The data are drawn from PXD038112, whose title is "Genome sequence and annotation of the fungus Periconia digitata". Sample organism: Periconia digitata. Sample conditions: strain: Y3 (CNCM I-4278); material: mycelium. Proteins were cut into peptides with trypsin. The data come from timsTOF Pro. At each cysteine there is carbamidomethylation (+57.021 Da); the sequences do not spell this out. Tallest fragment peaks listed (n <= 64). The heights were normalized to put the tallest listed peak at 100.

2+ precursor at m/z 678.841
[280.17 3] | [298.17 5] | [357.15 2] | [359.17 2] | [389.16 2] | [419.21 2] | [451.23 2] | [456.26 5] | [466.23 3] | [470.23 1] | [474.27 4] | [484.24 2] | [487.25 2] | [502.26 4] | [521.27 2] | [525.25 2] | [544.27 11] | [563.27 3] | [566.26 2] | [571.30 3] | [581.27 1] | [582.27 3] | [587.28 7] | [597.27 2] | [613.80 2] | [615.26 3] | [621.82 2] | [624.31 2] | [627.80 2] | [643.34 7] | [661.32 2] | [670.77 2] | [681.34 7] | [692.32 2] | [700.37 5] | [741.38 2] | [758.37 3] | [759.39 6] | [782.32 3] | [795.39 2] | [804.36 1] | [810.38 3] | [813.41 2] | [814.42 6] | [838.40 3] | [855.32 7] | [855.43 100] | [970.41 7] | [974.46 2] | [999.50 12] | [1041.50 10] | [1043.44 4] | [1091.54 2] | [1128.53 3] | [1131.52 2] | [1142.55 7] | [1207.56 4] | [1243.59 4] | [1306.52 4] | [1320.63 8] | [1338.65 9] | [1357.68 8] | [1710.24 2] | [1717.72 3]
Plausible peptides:
#1 LTTWPDVGPSQR	99%
Modifications: none
Molecular formula: C60H93N17O19
Matched intensity: 52%
Bonds covered: 8 of 11
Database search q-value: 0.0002
Taxon: Periconia digitata
Assignments: 298.17 [b3-18], 419.21 [y8-18^2], 470.23 [y4-17], 474.27 [a4], 484.24 [b4-18], 487.25 [y4], 502.26 [b4], 521.27 [y9^2], 544.27 [y5], 563.27 [y10-17^2], 613.80 [y11-17^2], 643.34 [y6], 758.37 [y7], 795.39 [b7-18], 813.41 [b7], 838.40 [y8-17], 855.43 [y8], 1041.50 [y9], 1142.55 [y10], 1243.59 [y11]